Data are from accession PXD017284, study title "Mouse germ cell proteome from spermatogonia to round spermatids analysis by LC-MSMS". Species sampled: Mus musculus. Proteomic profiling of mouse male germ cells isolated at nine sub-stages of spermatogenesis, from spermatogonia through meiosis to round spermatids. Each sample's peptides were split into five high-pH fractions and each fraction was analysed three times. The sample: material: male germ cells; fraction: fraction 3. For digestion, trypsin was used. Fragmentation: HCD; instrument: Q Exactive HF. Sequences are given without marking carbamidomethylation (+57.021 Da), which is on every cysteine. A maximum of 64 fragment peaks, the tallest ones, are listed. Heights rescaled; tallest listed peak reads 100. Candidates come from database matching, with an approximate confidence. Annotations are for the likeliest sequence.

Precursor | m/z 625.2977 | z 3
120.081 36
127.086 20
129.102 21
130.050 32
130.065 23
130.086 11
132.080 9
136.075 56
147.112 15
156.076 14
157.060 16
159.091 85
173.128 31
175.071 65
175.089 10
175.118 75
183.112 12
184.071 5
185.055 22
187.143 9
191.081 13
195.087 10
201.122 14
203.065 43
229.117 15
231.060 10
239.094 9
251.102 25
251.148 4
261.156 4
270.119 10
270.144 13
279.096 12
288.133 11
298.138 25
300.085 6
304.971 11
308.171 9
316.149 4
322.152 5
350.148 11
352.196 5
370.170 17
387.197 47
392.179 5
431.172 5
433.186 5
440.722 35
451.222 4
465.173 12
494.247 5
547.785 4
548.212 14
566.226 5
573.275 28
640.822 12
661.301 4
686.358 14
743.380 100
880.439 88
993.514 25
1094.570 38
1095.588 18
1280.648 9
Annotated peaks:
* 175.118 = y1
* 387.197 = y3
* 573.275 = y4
* 686.358 = y5
* 743.380 = y6
* 880.439 = y7
* 440.722 = y7^2+
* 993.514 = y8
* 1094.570 = y9
* 547.785 = y9^2+
* 1280.648 = y10
* 640.822 = y10^2+
* 203.065 = b2
* 316.149 = b3
* 431.172 = b4
* 370.170 = y3-17
* 185.055 = b2-18
* 298.138 = b3-18
* 175.071 = a2
* 173.128 = internal SL-28
* 183.112 = internal SL-18
* 195.087 = internal HG
* 201.122 = internal SL
* 229.117 = internal LD
* 251.102 = internal DY-28
* 251.148 = internal IH
* 279.096 = internal DY
* 288.133 = internal WT
* 308.171 = internal IHG
* 322.152 = internal YW-28
* 350.148 = internal YW
* 352.196 = internal TIH
* 392.179 = internal LDY
* 465.173 = internal DYW
* 494.247 = internal HGLW
* 136.075 = imm(Y)
* 159.091 = imm(W)
Suggested sequence: DSLDYWTIHGLWPDR, probability 0.99
Mods: none
Calculated mass: 1872.8795 Da
Mass error: -4.4 ppm
Matched intensity: 74%
Protein match: Ribonuclease T2-B (Rnaset2b, C0HKG6)
Taxon: Mus musculus
Measured neutral mass: 1872.871 Da
Termini: one end was not made by the enzyme
Order taken from the database: D1-S2, P13-D14